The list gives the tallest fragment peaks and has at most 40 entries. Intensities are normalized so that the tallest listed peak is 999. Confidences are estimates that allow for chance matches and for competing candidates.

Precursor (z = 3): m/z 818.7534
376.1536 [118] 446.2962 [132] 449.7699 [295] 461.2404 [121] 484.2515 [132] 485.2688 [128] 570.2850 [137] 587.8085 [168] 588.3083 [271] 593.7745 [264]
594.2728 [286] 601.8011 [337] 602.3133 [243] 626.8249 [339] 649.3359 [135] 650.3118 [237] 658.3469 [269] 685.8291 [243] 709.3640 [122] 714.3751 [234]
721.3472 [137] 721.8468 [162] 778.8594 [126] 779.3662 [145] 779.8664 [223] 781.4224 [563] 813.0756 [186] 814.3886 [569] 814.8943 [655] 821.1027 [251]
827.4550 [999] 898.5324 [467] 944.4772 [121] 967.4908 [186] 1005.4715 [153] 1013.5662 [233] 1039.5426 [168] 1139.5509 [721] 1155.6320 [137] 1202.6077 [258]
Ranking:
#1 SDIHFEITQDLAADPGGNTVILK 60%
#2 KEAGVTAGLPDYINGWGFMVVTK isolated at M+1 15%
The fragments do not clearly separate these candidates.
Identified fragments (first sequence):
376.1536 [118] [?] 446.2962 [132] [?] 449.7699 [295] [y9²⁺] 461.2404 [121] [?] 484.2515 [132] [?] 485.2688 [128] [?] 570.2850 [137] [?] 587.8085 [168] [?] 588.3083 [271] [?] 593.7745 [264] [b10²⁺]
594.2728 [286] [b10²⁺ 13C] 601.8011 [337] [?] 602.3133 [243] [?] 626.8249 [339] [?] 649.3359 [135] [?] 650.3118 [237] [b11²⁺] 658.3469 [269] [?] 685.8291 [243] [b12²⁺] 709.3640 [122] [?] 714.3751 [234] [?]
721.3472 [137] [b13²⁺] 721.8468 [162] [b13²⁺ 13C] 778.8594 [126] [b14²⁺] 779.3662 [145] [b14²⁺ 13C] 779.8664 [223] [b14²⁺ 13C2] 781.4224 [563] [?] 813.0756 [186] [prec-NH3³⁺] 814.3886 [569] [?] 814.8943 [655] [?] 821.1027 [251] [?]
827.4550 [999] [?] 898.5324 [467] [y9] 944.4772 [121] [?] 967.4908 [186] [?] 1005.4715 [153] [?] 1013.5662 [233] [y10] 1039.5426 [168] [?] 1139.5509 [721] [?] 1155.6320 [137] [y12] 1202.6077 [258] [?]

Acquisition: Organism(s): Flavobacterium sp. F52. Conditions of this sample: strain: DSM2064 (UW101); material: whole cells; medium: minimal A medium with xyloglucan. The digest was prepared with trypsin. Instrument of acquisition: Orbitrap Fusion.